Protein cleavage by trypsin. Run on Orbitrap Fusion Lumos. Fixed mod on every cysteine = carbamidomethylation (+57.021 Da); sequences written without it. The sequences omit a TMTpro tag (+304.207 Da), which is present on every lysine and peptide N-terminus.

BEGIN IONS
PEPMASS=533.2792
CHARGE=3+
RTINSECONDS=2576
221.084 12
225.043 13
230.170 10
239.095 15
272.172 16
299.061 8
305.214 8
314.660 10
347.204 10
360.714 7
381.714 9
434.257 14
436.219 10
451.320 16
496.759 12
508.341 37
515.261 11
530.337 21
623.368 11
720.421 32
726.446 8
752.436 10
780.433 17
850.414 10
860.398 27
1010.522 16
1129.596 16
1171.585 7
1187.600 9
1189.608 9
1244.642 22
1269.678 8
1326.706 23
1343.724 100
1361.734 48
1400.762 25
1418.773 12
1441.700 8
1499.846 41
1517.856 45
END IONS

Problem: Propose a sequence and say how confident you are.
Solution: RS[Phospho]YSPDGK
Estimated probability: 98%

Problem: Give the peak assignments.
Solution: {"508.341": "y2", "720.421": "y4", "860.398": "b4-H2O", "530.337": "b2-H3PO4", "780.433": "b4-H3PO4", "451.320": "y1", "496.759": "b6-H3PO4^2+", "623.368": "y3", "347.204": "b3-H3PO4^2+", "314.660": "b2^2+", "305.214": "intact tag", "360.714": "y4^2+"}